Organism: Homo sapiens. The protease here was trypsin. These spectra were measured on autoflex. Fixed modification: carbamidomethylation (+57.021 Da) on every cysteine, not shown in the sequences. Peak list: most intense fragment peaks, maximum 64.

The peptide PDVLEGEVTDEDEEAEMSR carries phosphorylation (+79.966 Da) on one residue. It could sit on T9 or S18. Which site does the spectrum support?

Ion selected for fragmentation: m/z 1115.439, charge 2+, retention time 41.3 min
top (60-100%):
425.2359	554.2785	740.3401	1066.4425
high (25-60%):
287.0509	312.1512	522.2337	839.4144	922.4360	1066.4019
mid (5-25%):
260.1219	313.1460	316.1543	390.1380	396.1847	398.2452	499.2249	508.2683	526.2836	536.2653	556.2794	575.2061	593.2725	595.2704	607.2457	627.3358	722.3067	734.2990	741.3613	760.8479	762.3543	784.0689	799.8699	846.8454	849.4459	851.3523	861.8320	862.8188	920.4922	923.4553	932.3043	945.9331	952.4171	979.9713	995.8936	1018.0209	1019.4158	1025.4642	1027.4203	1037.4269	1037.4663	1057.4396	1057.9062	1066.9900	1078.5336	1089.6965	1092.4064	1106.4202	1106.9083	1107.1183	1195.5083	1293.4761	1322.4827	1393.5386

With the modification at T9, the peptide reads PDVLEGEVT(ph)DEDEEAEMSR. With the modification on T9 there is a fit to y(4) at 522.2337, y(6) at 722.3067 and y(7) at 851.3523; with it on S18 there is not.

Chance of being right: 99%
Peak identities:
* 554.2785 = b(5)
* 740.3401 = b(7)
* 1066.4425 = prec-H3PO4++
* 425.2359 = b(4)
* 312.1512 = b(3)
* 522.2337 = y(4)
* 922.4360 = b(9)-H3PO4
* 839.4144 = b(8)
* 722.3067 = y(6)
* 1037.4663 = b(10)-H3PO4
* 1057.9062 = y(18)-H2O++
* 851.3523 = y(7)
* 1106.4202 = prec-H2O++
* 1293.4761 = y(11)-H3PO4
* 593.2725 = y(5)
* 536.2653 = b(5)-H2O
* 526.2836 = a(5)
* 1106.9083 = prec-NH3++